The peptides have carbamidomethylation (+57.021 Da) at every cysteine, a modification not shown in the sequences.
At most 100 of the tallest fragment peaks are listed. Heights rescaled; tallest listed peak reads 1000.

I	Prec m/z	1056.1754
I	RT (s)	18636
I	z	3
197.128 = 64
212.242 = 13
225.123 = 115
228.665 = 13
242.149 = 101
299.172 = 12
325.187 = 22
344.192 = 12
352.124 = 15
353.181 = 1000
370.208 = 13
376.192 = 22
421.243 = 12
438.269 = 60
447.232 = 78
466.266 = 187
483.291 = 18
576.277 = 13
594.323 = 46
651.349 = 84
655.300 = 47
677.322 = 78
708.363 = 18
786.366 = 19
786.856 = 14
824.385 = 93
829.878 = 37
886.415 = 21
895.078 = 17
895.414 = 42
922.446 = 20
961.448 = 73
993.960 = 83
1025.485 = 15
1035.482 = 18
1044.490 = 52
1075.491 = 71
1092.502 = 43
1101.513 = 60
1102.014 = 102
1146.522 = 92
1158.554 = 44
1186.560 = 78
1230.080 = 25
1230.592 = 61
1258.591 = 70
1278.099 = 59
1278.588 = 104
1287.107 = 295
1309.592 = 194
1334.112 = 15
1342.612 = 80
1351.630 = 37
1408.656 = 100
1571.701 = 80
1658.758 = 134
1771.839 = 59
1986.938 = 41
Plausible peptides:
1) [Gln->pyro-Glu]-QLQLQGGSGLNTGSALSYVYANHFTEAGGSR, probability 0.99
Mods: cyclisation to pyroglutamate on the N-terminus; Calculated monoisotopic mass: 3165.5116 Da; Bonds covered: 23 of 30; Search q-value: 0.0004; Protein: Collagen alpha-3(VI) chain (COL6A3, P12111); Residues: 708-738; Organism: Homo sapiens
Assignments: 197.128 a2, 225.123 b2, 242.149 internal LQ, 299.172 internal LQG, 325.187 a3, 353.181 b3, 370.208 internal QLQ, 376.192 y4, 438.269 a4, 447.232 y5, 466.266 b4, 483.291 internal LQLQ, 576.277 y6, 594.323 b5, 651.349 b6, 655.300 y12(2+), 677.322 y7, 708.363 b7, 786.366 y14(2+), 824.385 y8, 829.878 y15(2+), 886.415 y16(2+), 961.448 y9, 993.960 y19(2+), 1035.482 y20-18(2+), 1044.490 y20(2+), 1075.491 y10, 1092.502 y21-18(2+), 1101.513 y21(2+), 1102.014 y21(2+) iso1, 1146.522 y11, 1186.560 y23(2+), 1230.080 y24(2+), 1230.592 y24(2+) iso1, 1258.591 y25(2+), 1278.099 y26-18(2+), 1278.588 y26-17(2+), 1287.107 y26(2+), 1309.592 y12, 1342.612 y27-17(2+), 1351.630 b26-18(2+), 1408.656 y13, 1571.701 y14, 1658.758 y15, 1771.839 y16, 1986.938 y19

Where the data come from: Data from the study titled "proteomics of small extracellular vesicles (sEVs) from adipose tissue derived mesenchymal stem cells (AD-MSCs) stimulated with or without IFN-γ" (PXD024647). This one is from Homo sapiens. The study asks how interferon-gamma pre-conditioning of human adipose tissue-derived mesenchymal stem cells changes the protein cargo of their small extracellular vesicles, which are tested as a therapy for liver cirrhosis. Vesicles from unstimulated and IFN-gamma-stimulated cells were compared by label-free proteomics, one preparation per condition. Digest: trypsin. What were the spectra measured on? Q Exactive HF.